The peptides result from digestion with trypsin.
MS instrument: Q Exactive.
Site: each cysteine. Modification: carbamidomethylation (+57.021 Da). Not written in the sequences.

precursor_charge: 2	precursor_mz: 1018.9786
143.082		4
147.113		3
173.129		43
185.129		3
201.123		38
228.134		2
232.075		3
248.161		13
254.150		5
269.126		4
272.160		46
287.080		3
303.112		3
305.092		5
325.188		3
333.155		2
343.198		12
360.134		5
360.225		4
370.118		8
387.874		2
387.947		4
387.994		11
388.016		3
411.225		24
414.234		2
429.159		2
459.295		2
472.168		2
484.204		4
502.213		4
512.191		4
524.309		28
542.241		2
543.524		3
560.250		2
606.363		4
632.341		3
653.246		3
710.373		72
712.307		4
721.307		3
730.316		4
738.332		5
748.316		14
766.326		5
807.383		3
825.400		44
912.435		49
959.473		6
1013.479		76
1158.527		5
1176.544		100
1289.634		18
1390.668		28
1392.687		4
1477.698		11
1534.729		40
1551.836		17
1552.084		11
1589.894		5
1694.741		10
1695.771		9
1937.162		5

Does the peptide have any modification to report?
No, nothing to report.

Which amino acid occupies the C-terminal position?
Lysine (K).

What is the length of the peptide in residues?
19 residues in total.

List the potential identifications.
SIAACGSTLYTSDGELYTK (99%)

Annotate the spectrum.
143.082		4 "internal AA"
147.113		3 "y1"
173.129		43 "a2"
185.129		3 "internal IA"
201.123		38 "b2"
228.134		2 "?"
232.075		3 "internal AC"
248.161		13 "y2"
254.150		5 "b3-H2O"
269.126		4 "?"
272.160		46 "b3"
287.080		3 "internal CGS-H2O"
303.112		3 "internal AAC"
305.092		5 "internal CGS"
325.188		3 "b4-H2O"
333.155		2 "?"
343.198		12 "b4"
360.134		5 "internal AACG"
360.225		4 "?"
370.118		8 "?"
387.874		2 "?"
387.947		4 "?"
387.994		11 "?"
388.016		3 "?"
411.225		24 "y3"
414.234		2 "?"
429.159		2 "?"
459.295		2 "?"
472.168		2 "?"
484.204		4 "?"
502.213		4 "?"
512.191		4 "?"
524.309		28 "y4"
542.241		2 "b6-H2O"
543.524		3 "?"
560.250		2 "b6"
606.363		4 "?"
632.341		3 "?"
653.246		3 "?"
710.373		72 "y6"
712.307		4 "?"
721.307		3 "?"
730.316		4 "b8-H2O"
738.332		5 "?"
748.316		14 "?"
766.326		5 "?"
807.383		3 "y7-H2O"
825.400		44 "y7"
912.435		49 "y8"
959.473		6 "?"
1013.479		76 "y9"
1158.527		5 "y10-H2O"
1176.544		100 "y10"
1289.634		18 "y11"
1390.668		28 "y12"
1392.687		4 "?"
1477.698		11 "y13"
1534.729		40 "y14"
1551.836		17 "?"
1552.084		11 "?"
1589.894		5 "?"
1694.741		10 "?"
1695.771		9 "?"
1937.162		5 "?"